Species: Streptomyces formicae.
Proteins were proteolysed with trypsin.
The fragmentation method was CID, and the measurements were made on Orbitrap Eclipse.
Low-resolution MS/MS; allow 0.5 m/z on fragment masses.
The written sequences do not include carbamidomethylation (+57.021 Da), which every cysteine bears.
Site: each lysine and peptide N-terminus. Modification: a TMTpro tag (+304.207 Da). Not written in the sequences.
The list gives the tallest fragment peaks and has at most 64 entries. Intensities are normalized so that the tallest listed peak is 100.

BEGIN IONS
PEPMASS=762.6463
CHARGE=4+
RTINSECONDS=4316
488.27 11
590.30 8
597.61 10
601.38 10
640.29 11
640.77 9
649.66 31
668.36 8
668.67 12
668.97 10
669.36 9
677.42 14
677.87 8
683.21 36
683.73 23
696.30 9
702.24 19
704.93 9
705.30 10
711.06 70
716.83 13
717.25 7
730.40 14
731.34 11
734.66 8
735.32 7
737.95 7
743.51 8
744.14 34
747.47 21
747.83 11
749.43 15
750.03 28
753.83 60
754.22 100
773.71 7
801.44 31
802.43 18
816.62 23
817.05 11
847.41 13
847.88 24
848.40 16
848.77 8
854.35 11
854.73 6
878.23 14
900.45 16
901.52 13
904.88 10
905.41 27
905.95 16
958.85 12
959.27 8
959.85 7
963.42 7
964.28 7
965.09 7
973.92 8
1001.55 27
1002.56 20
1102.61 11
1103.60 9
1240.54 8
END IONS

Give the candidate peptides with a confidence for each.
GEVISSTFDRPAEDHTTVAELAIER
Certainty: almost certain, 99%

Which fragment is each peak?
y4 (488.27); b3 (590.30); y5 (601.38); b15³⁺ (649.66); y12²⁺ (677.87); b16³⁺ (683.21); y6 (730.40); b11²⁺ or y20-H2O³⁺ (747.47); y20³⁺ (753.83); y7 (801.44); y7 13C (802.43); y8 (900.45); b14²⁺ (905.41); y9 (1001.55); y9 13C (1002.56); y10 (1102.61); y10 13C (1103.60); b9 (1240.54)